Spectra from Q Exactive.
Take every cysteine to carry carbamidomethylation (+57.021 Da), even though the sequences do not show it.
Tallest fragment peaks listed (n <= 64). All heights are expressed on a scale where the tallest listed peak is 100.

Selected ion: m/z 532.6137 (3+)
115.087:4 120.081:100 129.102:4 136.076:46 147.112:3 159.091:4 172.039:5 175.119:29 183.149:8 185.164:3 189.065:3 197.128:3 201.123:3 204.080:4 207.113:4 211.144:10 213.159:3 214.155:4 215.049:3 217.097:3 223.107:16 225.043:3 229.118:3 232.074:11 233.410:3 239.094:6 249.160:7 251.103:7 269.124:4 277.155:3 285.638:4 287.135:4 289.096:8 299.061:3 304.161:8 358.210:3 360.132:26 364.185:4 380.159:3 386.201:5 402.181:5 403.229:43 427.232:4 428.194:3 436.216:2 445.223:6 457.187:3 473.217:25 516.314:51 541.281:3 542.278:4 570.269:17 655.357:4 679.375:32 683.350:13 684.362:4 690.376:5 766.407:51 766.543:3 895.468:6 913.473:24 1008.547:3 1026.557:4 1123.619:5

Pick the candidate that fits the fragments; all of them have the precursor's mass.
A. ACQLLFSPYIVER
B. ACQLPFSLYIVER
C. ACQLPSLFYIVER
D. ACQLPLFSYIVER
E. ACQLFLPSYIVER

Chosen: D (ACQLPLFSYIVER). Compare the matched b and y ions: 9 for A, 11 for B, 11 for C, 14 for D and 10 for E.

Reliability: 99%
Fragment assignments:
| m/z | ion |
|---|---|
| 175.119 | y1 |
| 304.161 | y2 |
| 403.229 | y3 |
| 516.314 | y4 |
| 679.375 | y5 |
| 766.407 | y6 |
| 913.473 | y7 |
| 1026.557 | y8 |
| 1123.619 | y9 |
| 232.074 | b2 |
| 360.132 | b3 |
| 473.217 | b4 |
| 570.269 | b5 |
| 683.350 | b6 |
| 287.135 | y2-NH3 |
| 386.201 | y3-NH3 |
| 895.468 | y7-H2O |
| 1008.547 | y8-H2O |
| 204.080 | a2 |
| 445.223 | a4 |
| 542.278 | a5 |
| 655.357 | a6 |
| 183.149 | int. LP-CO |
| 185.164 | int. IV-CO |
| 201.123 | int. VE-CO |
| 211.144 | int. LP |
| 213.159 | int. IV |
| 223.107 | int. SY-CO |
| 229.118 | int. VE |
| 249.160 | int. YI-CO |
| 251.103 | int. SY |
| 277.155 | int. YI |
| 289.096 | int. CQ |
| 358.210 | int. PLF |
| 364.185 | int. SYI |
| 402.181 | int. CQL |
| 120.081 | imm F |
| 136.076 | imm Y |
| 684.362 | b6 M+1 |